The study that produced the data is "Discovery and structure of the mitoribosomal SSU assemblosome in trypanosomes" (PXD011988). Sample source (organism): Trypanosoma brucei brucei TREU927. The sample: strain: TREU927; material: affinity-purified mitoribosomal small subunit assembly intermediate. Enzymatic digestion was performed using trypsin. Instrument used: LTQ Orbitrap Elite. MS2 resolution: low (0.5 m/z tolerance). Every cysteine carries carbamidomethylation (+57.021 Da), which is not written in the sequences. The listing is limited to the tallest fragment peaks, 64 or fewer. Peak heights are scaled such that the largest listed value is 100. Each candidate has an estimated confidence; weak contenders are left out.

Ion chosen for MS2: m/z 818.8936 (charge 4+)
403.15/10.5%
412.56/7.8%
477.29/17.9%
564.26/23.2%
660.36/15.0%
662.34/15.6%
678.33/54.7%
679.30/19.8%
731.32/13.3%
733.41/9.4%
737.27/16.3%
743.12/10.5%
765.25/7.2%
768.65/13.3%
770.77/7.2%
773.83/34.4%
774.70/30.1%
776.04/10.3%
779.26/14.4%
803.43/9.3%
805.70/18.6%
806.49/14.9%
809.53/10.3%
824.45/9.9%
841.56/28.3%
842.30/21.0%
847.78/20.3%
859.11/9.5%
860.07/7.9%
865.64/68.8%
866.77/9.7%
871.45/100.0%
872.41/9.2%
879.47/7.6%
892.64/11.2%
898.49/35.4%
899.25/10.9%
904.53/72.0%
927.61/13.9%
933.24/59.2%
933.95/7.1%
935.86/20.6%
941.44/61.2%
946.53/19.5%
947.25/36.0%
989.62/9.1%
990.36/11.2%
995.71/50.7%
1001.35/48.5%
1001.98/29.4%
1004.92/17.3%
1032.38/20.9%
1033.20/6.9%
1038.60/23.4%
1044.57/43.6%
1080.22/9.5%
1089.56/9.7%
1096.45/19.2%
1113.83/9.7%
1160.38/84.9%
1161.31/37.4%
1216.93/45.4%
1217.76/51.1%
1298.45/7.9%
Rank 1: AAEYQVANTVHESESVHPIQQLYNSGGTSR
P(correct): 99%
Chemical formula: C139H214N42O50; Monoisotopic mass: 3271.5494 Da; Precursor mass error: -1.3 ppm; Bond coverage: 16 of 29; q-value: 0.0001; From protein: Uncharacterized protein (30M24.380, Q586P5); Protein's organism: Trypanosoma brucei; Precursor neutral mass: 3271.545 Da; Order taken from the database: N8-T9, H11-E14, S15-I19, G26-R30
Assignments:
477.29: y5
564.26: y6
678.33: y7
841.56: y8
1113.83: y20²⁺
776.04: y21³⁺
871.45: y24³⁺
904.53: y25³⁺
947.25: y26³⁺
1001.35: y27³⁺
1044.57: y28³⁺
662.34: b6
733.41: b7
765.25: b14²⁺
1032.38: b19²⁺
1096.45: b20²⁺
731.32: b20³⁺
1160.38: b21²⁺
773.83: b21³⁺
1216.93: b22²⁺
1298.45: b23²⁺
933.24: b25³⁺
660.36: y7-H2O
824.45: y8-NH3
679.30: y7+i